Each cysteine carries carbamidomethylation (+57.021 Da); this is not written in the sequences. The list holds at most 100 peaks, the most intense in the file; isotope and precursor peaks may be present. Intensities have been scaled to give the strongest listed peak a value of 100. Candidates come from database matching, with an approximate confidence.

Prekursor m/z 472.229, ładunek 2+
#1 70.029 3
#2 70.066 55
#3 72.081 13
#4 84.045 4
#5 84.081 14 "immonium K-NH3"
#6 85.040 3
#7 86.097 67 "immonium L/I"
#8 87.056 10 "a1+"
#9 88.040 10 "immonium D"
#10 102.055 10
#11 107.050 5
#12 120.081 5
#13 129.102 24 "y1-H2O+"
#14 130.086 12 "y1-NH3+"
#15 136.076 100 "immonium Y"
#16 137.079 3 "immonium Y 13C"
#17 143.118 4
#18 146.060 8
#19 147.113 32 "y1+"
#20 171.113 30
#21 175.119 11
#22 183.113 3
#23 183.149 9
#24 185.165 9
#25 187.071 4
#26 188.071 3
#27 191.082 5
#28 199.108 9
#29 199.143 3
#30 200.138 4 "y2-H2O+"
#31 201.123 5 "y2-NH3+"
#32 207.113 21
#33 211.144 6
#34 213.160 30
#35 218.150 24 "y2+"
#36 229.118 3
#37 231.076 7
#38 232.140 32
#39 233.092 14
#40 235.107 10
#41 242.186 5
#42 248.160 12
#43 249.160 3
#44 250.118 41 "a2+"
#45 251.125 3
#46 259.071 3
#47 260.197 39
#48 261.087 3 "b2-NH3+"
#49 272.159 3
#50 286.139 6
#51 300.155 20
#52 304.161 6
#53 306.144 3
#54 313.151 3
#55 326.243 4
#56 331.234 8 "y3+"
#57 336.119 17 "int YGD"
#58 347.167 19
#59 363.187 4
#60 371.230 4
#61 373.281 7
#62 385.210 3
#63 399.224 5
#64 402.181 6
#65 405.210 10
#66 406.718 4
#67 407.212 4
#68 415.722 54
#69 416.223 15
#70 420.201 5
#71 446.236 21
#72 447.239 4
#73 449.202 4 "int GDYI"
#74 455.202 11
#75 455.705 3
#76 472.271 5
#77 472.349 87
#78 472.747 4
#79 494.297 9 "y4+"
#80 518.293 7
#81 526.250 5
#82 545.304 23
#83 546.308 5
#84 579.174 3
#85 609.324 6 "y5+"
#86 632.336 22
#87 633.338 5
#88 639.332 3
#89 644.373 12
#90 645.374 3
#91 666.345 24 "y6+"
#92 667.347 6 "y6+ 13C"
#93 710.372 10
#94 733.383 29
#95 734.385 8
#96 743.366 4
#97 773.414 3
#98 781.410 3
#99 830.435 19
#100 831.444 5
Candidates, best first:
- NYGDYIAK (high)
Modifications: none; Molecular formula: C43H62N10O14; Calculated mass: 942.4447 Da; Intensity explained: 33%; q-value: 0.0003; Protein: Putative lipoprotein (PBR_1938, D8DWB0); Location: 218-225; Species: Segatella baroniae; Observed mass: 942.443 Da
Probably co-isolated: LPTNLTER (2+), giving 175.119: y1+, 211.144: b2+, 304.161: y2+, 405.210: y3+, 518.293: y4+, 632.336: y5+, 733.383: y6+, 830.435: y7+

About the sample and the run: Species of origin: Segatella baroniae B14. Recorded for this sample: strain: B14; material: cells; medium: M2-B. Proteins were cut into peptides with trypsin. The measurements used Q Exactive HF as the mass spectrometer and HCD for fragmentation.